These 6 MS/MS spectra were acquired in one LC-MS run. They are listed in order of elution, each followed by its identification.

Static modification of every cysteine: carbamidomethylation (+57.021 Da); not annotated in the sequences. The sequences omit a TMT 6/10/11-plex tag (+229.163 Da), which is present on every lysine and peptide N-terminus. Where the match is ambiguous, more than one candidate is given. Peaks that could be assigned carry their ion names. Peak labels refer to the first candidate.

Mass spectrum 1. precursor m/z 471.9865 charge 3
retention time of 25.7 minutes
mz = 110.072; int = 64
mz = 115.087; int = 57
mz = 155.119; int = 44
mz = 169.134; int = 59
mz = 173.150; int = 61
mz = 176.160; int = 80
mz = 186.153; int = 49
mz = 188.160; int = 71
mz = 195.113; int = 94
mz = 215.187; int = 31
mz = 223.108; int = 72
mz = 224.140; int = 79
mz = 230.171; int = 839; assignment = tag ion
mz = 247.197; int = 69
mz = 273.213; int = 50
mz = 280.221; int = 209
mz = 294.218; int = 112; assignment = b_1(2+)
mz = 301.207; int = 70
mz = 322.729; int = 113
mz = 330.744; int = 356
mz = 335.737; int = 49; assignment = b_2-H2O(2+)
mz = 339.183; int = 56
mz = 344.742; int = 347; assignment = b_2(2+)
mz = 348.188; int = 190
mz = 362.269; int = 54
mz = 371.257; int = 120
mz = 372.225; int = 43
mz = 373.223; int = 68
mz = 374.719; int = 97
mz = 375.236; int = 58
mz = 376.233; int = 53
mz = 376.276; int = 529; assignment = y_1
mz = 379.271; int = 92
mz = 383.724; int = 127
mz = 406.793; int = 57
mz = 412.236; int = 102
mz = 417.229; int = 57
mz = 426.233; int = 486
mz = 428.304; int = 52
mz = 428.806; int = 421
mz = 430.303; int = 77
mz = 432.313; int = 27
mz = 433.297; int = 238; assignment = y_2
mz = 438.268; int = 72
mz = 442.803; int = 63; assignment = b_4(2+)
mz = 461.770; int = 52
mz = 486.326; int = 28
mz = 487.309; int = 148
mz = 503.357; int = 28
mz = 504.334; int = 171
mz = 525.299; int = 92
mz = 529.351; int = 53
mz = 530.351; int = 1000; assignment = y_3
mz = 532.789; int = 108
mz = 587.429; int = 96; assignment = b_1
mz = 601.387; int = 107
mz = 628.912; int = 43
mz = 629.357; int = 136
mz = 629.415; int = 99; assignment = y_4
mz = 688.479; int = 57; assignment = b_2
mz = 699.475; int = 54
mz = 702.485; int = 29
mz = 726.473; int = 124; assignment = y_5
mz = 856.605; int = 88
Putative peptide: KTPVPGK (high, 99%)
Calculated monoisotopic mass: 1412.9324 Da
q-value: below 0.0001

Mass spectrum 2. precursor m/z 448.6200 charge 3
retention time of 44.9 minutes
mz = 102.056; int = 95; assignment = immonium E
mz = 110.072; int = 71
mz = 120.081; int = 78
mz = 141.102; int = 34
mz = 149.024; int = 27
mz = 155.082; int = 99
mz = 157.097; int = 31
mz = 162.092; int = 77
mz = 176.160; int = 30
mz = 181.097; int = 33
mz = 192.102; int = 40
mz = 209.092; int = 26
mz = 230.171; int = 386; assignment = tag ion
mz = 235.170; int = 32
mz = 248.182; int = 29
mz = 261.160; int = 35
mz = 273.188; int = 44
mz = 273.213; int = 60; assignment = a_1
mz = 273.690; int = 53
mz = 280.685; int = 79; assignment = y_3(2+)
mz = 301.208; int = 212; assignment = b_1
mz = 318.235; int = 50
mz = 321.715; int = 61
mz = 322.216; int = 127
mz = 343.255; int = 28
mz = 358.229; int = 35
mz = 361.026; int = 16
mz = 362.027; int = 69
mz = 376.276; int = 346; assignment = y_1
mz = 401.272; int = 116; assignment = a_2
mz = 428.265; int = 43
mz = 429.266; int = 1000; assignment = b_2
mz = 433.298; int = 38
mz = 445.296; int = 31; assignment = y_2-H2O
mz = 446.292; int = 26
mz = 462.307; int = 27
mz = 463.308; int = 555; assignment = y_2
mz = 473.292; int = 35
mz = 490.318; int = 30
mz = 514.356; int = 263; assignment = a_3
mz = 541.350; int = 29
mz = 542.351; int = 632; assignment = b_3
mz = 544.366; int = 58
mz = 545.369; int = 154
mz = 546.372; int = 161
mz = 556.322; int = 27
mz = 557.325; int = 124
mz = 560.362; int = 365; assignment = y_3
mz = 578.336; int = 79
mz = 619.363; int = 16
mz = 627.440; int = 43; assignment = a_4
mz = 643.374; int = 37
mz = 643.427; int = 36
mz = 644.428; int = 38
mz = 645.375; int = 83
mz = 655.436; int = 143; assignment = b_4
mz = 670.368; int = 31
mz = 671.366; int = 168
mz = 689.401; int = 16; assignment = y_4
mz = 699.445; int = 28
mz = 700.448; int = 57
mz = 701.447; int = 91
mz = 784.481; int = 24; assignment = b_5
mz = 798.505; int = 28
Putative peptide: AQLLEPSK (fairly high, 90%)
Calculated monoisotopic mass: 1342.8226 Da
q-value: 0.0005

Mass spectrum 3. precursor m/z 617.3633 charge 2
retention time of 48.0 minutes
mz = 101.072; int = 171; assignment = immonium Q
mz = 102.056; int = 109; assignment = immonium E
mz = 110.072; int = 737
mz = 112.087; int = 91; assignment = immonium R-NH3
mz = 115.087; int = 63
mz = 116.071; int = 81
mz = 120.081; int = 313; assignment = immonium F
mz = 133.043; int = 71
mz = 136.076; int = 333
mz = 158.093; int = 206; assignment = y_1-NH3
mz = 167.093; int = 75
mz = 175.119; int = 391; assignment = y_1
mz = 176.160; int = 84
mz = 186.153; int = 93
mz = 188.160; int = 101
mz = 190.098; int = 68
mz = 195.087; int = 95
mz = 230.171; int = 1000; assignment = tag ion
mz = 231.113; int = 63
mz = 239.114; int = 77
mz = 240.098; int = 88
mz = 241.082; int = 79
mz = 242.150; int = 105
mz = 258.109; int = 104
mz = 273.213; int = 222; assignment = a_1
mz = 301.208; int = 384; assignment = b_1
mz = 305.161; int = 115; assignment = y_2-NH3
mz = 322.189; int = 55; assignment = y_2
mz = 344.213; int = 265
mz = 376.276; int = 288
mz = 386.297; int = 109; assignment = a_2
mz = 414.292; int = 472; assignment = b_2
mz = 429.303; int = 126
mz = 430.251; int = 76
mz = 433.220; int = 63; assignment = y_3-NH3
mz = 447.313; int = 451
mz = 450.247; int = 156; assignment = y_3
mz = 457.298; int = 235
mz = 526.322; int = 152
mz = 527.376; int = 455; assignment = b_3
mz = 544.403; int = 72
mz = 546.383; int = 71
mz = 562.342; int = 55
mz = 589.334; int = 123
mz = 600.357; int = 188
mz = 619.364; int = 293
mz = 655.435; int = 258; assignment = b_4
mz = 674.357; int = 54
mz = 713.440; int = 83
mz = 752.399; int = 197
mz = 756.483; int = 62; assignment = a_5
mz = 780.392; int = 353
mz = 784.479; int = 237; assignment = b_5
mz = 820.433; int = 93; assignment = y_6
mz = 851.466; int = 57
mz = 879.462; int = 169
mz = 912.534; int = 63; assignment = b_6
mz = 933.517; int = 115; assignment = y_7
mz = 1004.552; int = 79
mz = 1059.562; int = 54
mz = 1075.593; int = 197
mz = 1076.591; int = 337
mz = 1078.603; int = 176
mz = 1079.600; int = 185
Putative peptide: ALLQEQFR (high, 99%)
Calculated monoisotopic mass: 1232.7080 Da
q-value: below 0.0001
Apparently also in the isolation window: NICYVITHGDAK (3+, m/z 617.01): y_1 376.276, y_2 447.313, b_2 457.298, y_3 562.342, y_4 619.364, b_4 780.392, b_5 879.462

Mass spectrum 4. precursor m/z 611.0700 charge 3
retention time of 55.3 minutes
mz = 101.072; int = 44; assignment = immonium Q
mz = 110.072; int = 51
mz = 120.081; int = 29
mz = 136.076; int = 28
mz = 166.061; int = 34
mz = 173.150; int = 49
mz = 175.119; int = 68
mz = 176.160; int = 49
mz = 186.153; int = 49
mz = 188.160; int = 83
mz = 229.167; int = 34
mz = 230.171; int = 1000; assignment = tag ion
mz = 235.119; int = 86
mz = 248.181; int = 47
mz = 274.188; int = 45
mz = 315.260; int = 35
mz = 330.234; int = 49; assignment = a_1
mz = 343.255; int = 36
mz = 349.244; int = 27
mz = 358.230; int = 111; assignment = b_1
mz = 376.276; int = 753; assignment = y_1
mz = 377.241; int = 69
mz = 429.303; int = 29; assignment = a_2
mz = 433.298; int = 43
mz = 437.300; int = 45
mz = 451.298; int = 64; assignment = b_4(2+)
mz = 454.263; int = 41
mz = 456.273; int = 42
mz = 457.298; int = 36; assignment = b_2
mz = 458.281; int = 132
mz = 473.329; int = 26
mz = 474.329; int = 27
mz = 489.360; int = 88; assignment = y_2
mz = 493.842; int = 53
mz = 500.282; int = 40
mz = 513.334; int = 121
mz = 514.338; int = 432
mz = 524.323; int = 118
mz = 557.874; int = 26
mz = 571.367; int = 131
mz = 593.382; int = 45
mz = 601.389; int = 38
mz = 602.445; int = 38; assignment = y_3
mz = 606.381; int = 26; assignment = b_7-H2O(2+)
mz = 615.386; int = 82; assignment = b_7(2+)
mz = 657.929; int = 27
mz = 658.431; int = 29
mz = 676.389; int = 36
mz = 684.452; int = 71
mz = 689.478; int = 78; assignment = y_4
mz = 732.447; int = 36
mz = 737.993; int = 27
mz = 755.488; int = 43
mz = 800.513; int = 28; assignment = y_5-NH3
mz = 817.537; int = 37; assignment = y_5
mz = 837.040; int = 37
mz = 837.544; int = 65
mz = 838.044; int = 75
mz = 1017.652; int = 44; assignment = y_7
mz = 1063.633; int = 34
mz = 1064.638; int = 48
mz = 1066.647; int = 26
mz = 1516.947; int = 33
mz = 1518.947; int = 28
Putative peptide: QVKSLQSLLK (fairly high, 90%)
Calculated monoisotopic mass: 1830.1911 Da
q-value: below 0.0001

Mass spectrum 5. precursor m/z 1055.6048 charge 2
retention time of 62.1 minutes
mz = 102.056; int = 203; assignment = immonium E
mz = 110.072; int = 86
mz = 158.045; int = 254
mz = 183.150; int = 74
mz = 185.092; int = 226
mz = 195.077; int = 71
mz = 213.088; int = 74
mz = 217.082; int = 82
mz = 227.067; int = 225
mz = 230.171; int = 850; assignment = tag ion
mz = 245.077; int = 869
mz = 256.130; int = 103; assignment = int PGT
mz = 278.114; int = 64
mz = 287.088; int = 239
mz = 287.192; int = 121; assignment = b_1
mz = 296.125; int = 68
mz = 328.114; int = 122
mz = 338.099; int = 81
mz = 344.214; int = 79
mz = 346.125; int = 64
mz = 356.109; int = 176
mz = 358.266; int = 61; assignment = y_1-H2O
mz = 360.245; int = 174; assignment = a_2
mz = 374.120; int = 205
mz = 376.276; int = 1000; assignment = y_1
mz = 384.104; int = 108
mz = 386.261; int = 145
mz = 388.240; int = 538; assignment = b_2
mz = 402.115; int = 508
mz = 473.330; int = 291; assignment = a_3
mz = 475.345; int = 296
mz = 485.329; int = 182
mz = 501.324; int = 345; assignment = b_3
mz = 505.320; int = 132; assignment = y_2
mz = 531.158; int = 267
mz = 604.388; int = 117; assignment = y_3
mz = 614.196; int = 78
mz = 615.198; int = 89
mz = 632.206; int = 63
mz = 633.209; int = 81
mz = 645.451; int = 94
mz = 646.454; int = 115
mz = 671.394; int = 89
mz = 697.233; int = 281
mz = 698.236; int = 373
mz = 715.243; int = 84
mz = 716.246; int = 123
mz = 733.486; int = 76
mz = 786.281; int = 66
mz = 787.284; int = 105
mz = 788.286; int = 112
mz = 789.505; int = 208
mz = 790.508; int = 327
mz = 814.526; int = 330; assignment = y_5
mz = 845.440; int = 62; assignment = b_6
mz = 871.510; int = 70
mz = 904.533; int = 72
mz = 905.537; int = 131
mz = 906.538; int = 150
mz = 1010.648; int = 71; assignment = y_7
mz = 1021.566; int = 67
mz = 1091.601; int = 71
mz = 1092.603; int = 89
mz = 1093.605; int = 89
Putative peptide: GTIPCSPGTPVPIVEK (high, 99%)
Calculated monoisotopic mass: 2109.1910 Da
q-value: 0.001

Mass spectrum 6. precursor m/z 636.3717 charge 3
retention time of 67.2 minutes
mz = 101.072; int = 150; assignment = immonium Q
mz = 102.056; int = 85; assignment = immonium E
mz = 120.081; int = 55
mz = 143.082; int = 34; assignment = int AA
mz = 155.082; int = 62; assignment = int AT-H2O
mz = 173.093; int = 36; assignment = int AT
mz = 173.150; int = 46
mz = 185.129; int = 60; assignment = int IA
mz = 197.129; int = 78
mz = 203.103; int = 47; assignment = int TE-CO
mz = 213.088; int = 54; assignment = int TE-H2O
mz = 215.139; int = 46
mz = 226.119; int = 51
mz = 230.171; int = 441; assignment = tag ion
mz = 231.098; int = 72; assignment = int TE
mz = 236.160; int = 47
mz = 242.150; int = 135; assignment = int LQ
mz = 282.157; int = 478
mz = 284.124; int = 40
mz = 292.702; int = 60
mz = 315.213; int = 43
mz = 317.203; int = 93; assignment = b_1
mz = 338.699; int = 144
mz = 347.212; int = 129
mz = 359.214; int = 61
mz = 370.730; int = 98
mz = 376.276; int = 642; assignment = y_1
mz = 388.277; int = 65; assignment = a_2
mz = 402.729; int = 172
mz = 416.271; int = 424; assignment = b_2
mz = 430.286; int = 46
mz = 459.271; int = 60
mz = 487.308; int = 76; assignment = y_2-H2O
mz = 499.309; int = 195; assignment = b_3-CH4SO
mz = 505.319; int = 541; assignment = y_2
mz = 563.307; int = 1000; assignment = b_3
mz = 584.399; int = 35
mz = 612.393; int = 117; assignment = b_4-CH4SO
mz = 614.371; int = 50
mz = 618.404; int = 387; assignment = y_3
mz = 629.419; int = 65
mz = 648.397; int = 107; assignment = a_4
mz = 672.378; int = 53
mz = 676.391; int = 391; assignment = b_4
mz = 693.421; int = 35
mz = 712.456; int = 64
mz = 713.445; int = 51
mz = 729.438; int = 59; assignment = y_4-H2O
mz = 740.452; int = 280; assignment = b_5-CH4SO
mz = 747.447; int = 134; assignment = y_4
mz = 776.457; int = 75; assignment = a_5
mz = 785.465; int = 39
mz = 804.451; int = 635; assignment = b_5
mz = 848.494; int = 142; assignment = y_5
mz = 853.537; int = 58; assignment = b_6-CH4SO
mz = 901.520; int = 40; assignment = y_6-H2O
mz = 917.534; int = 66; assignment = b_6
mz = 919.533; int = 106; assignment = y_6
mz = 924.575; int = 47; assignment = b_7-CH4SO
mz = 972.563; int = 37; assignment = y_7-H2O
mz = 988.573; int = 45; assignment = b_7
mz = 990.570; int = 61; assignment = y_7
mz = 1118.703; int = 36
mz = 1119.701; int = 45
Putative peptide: SVM[Oxidation]LQIAATELEK (high, 99%)
Calculated monoisotopic mass: 1906.0851 Da
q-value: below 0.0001

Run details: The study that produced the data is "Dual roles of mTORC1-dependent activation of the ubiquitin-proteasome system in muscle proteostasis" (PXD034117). The sample was sourced from Mus musculus. Recorded for this sample: material: skeletal muscle. enzyme=trypsin. Spectra from Q Exactive HF.